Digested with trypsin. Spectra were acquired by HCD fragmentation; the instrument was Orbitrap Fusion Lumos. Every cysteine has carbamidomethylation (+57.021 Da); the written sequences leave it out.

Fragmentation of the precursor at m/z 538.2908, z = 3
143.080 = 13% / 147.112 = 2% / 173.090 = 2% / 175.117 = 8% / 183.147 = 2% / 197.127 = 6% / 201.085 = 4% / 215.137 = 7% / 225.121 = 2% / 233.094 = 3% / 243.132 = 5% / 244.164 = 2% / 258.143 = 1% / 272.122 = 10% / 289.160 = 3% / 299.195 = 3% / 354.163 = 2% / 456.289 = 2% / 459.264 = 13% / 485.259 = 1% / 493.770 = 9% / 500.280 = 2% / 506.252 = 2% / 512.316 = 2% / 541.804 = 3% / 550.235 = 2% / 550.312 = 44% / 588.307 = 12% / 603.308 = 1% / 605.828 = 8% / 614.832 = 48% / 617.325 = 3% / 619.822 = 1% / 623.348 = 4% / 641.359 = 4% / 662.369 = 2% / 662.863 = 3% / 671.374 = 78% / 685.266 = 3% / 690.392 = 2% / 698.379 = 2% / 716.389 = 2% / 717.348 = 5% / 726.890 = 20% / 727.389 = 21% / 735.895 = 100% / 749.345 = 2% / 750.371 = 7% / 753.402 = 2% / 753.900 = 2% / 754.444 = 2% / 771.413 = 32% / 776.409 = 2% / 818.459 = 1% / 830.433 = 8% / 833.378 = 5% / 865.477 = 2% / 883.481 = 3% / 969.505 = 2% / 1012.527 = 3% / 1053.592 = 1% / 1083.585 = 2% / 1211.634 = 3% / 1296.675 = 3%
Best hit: AAELELRLEEGLNR
Assignment confidence: 99%
Modifications: none
Molecular formula: C68H117N21O24
Precursor error: -4.6 ppm
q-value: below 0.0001
Precursor neutral mass: 1611.851 Da
Interpreted peaks:
  143.080 b2
  173.090 int(AE-CO)
  175.117 y1
  201.085 int(AE)
  215.137 int(EL-CO)
  225.121 int(EL-H2O)
  243.132 int(EL)
  272.122 b3
  289.160 y2
  459.264 y4
  485.259 y8-NH3++
  493.770 y8++
  512.316 int(LELR)
  541.804 y9-NH3++
  550.312 y9++
  588.307 y5
  605.828 y10-H2O++
  614.832 y10++
  662.369 y11-H2O++
  671.374 y11++
  717.348 y6
  726.890 y12-H2O++
  727.389 y12-H2O++ 13C
  735.895 y12++
  771.413 y13++
  830.433 y7
  969.505 y8-NH3